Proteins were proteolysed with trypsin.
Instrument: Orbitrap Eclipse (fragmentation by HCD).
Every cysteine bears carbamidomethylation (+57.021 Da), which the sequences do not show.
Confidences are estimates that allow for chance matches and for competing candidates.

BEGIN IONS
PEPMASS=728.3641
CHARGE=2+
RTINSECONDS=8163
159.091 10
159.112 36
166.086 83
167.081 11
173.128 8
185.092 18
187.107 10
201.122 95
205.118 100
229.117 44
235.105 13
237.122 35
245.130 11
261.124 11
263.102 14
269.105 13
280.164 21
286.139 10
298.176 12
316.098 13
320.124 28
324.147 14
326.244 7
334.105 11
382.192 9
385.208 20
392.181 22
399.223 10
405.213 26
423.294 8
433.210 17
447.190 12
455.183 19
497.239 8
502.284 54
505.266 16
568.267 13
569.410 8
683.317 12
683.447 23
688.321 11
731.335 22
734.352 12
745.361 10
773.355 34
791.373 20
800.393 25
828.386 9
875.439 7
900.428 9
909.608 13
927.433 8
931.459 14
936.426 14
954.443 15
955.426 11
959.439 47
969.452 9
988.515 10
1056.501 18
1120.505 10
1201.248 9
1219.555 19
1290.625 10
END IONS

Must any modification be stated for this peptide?
No, there is none to report.

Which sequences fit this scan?
FDGILGMGYPSISV, probability 99%

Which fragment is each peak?
205.118 y2 | 502.284 y5 | 263.102 b2 | 320.124 b3 | 433.210 b4 | 734.352 b7 | 791.373 b8 | 954.443 b9 | 187.107 y2-H2O | 1290.625 y13-H2O | 936.426 b9-H2O | 1120.505 b11-H2O | 235.105 a2 | 405.213 a4 | 280.164 PSI-H2O internal | 286.139 DGI internal | 298.176 PSI internal | 385.208 PSIS internal | 399.223 DGIL internal

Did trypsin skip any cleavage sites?
None present.

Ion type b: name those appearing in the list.
b2, b3, b4, b7, b8 and b9.

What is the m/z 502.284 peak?
The signal at m/z 502.284 corresponds to y5, namely the last 5 residues (PSISV), charge 1+.